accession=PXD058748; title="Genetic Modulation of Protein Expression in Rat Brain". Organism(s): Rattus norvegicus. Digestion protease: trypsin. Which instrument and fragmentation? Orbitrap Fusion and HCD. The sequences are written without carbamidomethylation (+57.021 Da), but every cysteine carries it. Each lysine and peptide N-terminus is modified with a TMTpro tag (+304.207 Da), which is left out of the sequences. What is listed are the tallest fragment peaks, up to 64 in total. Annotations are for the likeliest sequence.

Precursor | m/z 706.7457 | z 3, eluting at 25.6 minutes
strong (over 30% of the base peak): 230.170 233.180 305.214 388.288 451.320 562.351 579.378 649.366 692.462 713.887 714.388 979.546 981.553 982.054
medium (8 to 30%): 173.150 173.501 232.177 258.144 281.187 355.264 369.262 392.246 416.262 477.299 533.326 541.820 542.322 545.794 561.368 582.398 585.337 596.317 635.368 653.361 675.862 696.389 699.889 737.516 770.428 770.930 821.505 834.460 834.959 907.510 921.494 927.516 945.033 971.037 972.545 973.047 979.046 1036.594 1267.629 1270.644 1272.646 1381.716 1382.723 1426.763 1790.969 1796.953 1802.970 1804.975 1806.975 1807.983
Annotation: whole tag 305.214, b1²⁺ 369.262, y1 451.320, b3²⁺ 477.299, b4²⁺ 541.820, b4²⁺ isotope 542.322, y2-H2O 561.368, y2-NH3 562.351, y2 579.378, b5²⁺ 585.337, b6²⁺ 649.366, y3 692.462, b7²⁺ 713.887, b7²⁺ isotope 714.388, b1 737.516, b8²⁺ 770.428, b8²⁺ isotope 770.930, y4 821.505, b9²⁺ 834.460, b9²⁺ isotope 834.959, y6 1036.594, y9 1381.716, y9 isotope 1382.723, b7 1426.763
Call: KSEESQEIQK
Assignment confidence: 0.99
Modified residues: only the fixed ones
Formula: C73[13C]21H159N17[15N]6O30
Intensity explained: 51%
Bonds covered: 8 of 9
Protein's organism: Rattus norvegicus
Neutral mass: 2117.215 Da
Residues the ladder does not order: S2-E3